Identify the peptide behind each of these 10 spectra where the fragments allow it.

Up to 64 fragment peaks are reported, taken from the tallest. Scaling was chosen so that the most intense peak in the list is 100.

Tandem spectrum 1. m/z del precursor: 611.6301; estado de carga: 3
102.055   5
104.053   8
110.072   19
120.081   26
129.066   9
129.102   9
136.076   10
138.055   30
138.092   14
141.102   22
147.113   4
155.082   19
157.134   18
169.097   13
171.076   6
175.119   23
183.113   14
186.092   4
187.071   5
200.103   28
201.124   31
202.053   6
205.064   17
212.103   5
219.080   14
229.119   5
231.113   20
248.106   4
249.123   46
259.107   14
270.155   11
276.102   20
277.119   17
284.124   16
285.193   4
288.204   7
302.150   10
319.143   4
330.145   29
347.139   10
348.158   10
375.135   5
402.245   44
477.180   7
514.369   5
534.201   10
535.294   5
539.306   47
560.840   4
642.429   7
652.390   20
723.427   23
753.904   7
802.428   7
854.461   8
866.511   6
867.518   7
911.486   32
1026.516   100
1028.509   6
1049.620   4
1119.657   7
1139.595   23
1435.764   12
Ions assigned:
147.113	y1
138.092	y2++
249.123	b2
129.102	y1-H2O
231.113	b2-H2O
102.055	Imm-E
104.053	Imm-M
120.081	Imm-F
Top hit: TFM(ox)DSFTPVKTAESQK [0.60]

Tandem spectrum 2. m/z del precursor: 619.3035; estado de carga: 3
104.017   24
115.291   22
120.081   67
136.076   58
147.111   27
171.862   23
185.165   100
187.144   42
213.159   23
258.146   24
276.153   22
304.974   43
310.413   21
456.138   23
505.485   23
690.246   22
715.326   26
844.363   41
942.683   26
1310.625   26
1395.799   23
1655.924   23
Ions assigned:
147.111	y1
276.153	y2
715.326	y5
844.363	y6
213.159	b2
258.146	y2-H2O
185.165	a2
120.081	Imm-F
136.076	Imm-Y
Top hit: VIQDNDLTLEEYFEK [0.90]
Modified residues: none; Formula: C83H126N18O30; Theoretical neutral mass: 1854.8887 Da; Bond coverage: 5 of 14

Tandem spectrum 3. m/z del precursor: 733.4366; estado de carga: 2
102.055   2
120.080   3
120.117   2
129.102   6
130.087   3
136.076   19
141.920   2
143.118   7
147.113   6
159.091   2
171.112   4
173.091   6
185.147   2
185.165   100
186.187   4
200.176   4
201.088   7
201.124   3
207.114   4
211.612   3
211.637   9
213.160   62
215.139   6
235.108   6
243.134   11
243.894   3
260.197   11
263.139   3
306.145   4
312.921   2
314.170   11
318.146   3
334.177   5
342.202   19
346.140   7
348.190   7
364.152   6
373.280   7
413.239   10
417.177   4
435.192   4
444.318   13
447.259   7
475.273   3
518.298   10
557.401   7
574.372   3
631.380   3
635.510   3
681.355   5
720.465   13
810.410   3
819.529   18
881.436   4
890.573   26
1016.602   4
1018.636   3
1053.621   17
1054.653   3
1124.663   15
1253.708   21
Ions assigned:
147.113	y1
260.197	y2
373.280	y3
444.318	y4
557.401	y5
720.465	y6
819.529	y7
890.573	y8
1124.663	y10
1253.708	y11
213.160	b2
342.202	b3
413.239	b4
129.102	y1-H2O
130.087	y1-NH3
185.165	a2
143.118	internal-AV-CO
171.112	internal-AV
173.091	internal-EA-CO
201.088	internal-EA
207.114	internal-AY-CO
215.139	internal-LE-CO
235.108	internal-AY
243.134	internal-LE
263.139	internal-VY
306.145	internal-AYA
314.170	internal-LEA
334.177	internal-YAV
346.140	internal-EAY-H2O
348.190	internal-YLA
364.152	internal-EAY
447.259	internal-AVYL
102.055	Imm-E
136.076	Imm-Y
Top hit: VLEAYAVYLAILK [0.99]
Modified residues: none; Formula: C72H116N14O18; Theoretical neutral mass: 1464.8592 Da; Bond coverage: 11 of 12

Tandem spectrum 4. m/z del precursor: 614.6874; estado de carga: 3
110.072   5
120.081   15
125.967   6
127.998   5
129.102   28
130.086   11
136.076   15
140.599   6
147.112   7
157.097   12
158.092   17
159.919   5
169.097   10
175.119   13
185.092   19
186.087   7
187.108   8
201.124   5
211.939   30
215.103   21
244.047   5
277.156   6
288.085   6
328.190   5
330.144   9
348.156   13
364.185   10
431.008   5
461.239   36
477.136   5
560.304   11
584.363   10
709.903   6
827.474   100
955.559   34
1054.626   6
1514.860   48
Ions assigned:
175.119	y1
827.474	y8
955.559	y9
1054.626	y10
584.363	y11++
1514.860	y14
215.103	b2
328.190	b3
158.092	y1-NH3
187.108	a2
129.102	internal-GV-CO
157.097	internal-GV
185.092	internal-PS
186.087	internal-GQ
277.156	internal-YL
330.144	internal-PSY-H2O
348.156	internal-PSY
364.185	internal-SYL
461.239	internal-IPSY
560.304	internal-PSYLV
136.076	Imm-Y
Top hit: VDIPSYLVKPGQTIGVR [0.90]
Modified residues: none; Formula: C84H140N22O24; Theoretical neutral mass: 1841.0411 Da; Bond coverage: 7 of 16

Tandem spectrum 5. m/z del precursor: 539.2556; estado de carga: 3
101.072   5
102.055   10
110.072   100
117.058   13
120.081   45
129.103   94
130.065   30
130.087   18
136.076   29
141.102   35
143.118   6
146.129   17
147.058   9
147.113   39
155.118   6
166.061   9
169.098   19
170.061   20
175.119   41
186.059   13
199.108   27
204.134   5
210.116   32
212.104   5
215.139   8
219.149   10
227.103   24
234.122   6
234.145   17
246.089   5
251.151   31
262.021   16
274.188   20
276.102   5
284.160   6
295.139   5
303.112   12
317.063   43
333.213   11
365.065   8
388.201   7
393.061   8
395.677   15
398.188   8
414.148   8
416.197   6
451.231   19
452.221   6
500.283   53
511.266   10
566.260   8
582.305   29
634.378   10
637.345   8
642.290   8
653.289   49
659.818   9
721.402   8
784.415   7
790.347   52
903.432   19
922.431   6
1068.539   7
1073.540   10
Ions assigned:
175.119	y1
451.231	y3
566.260	y4
653.289	y5
790.347	y6
395.677	y6++
903.432	y7
452.221	y7++
1073.540	y9
659.818	y11++
169.098	b2
141.102	a2
303.112	internal-C[+71.0371]AG
416.197	internal-C[+71.0371]AGI
642.290	internal-PEC[+71.0371]AGI
102.055	Imm-E
110.072	Imm-H
120.081	Imm-F
Top hit: APEC[+71.0371]AGIIHSDFER [0.90]

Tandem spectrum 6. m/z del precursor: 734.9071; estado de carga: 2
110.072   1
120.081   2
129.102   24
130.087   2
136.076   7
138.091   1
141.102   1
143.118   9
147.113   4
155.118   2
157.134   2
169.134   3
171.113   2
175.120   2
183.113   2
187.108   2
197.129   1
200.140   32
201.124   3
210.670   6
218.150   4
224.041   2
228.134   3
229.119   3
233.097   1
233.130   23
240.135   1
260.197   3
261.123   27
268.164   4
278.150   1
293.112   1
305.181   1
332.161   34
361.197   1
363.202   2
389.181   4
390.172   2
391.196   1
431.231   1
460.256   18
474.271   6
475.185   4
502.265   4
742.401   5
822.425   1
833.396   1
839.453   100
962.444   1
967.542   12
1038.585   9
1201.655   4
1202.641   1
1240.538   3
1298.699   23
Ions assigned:
175.120	y1
361.197	y2
742.401	y6
839.453	y7
967.542	y8
1038.585	y9
1201.655	y10
1298.699	y11
171.113	b2
268.164	b3
431.231	b4
502.265	b5
822.425	y7-NH3
143.118	a2
474.271	a5
169.134	internal-PV-CO
197.129	internal-PV
200.140	internal-AK
233.130	internal-PY-CO
261.123	internal-PY
332.161	internal-PYA
363.202	internal-YAK
460.256	internal-PYAK
136.076	Imm-Y
Top hit: GIPYAKPPVGQWR [0.99]
Modified residues: none; Formula: C70H105N19O16; Theoretical neutral mass: 1467.7987 Da; Bond coverage: 8 of 12

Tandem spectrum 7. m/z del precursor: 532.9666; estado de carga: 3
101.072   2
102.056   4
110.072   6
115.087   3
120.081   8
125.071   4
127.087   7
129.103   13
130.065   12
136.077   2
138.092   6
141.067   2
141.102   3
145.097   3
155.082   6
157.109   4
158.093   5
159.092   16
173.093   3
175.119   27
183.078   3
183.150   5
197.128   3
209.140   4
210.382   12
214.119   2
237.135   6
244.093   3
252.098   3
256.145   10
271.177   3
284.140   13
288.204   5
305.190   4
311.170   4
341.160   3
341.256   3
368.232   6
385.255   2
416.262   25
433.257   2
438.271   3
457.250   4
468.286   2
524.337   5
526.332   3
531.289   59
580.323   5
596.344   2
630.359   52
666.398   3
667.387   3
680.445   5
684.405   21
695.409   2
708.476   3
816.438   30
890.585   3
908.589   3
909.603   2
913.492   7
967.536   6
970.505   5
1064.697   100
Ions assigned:
175.119	y1
288.204	y2
416.262	y3
531.289	y4
630.359	y5
816.438	y6
913.492	y7
457.250	y7++
970.505	y8
341.256	b3
526.332	b5
684.405	b7
967.536	b9
157.109	y1-H2O
158.093	y1-NH3
271.177	y2-NH3
438.271	b4-NH3
305.190	b6-H2O++
666.398	b7-H2O
127.087	internal-GP-CO
145.097	internal-AT-CO
155.082	internal-GP
173.093	internal-AT
214.119	internal-VN
244.093	internal-DQ
256.145	internal-PW-CO
284.140	internal-PW
341.160	internal-GPW
101.072	Imm-Q
159.092	Imm-W
Top hit: KIVNATGPWVDQLR [0.99]
Modified residues: none; Formula: C72H117N21O20; Theoretical neutral mass: 1595.8784 Da; Bond coverage: 10 of 13

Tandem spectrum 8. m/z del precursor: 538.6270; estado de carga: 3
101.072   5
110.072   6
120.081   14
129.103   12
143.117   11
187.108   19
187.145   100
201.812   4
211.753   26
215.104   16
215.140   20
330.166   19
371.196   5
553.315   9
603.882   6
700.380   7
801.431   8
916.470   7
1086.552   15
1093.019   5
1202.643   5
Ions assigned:
553.315	y5
700.380	y6
801.431	y7
916.470	y8
1086.552	y10
215.140	b2
330.166	b3
187.145	a2
110.072	Imm-H
120.081	Imm-F
Top hit: TLDVVGLDTFAHVAR [0.99]
Modified residues: none; Formula: C72H116N20O22; Theoretical neutral mass: 1612.8573 Da; Bond coverage: 7 of 14

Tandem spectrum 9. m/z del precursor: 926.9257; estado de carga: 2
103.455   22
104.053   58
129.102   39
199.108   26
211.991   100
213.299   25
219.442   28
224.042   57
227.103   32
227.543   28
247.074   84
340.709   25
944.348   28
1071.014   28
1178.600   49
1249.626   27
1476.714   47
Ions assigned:
1178.600	y10
1249.626	y11
247.074	b2
129.102	y1-H2O
104.053	Imm-M
Top hit: MDMPEAAENLEAFKEK [0.60]

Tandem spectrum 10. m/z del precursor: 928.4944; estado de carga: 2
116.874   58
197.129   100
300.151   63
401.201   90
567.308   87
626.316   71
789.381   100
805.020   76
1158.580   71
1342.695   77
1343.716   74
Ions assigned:
626.316	y6
789.381	y7
1158.580	y10
1342.695	y12
401.201	b4
197.129	b2-H2O
567.308	b6-H2O
Top hit: ITEGLALQQIYSGFTSK [0.90]
Modified residues: none; Formula: C84H134N20O27; Theoretical neutral mass: 1854.9727 Da; Bond coverage: 5 of 16

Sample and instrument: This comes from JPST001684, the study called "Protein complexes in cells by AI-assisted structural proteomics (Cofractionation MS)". Species sampled: Bacillus subtilis subsp. subtilis str. 168. B. subtilis 168 cells crosslinked in cell with DSSO or untreated, lysed, native size-exclusion co-fractionation, trypsin digestion, C18 cleanup; label-free LC-MS/MS on Q Exactive HF with Ultimate 3000, 90 min gradient; MaxQuant peak lists. Proteins were digested with trypsin.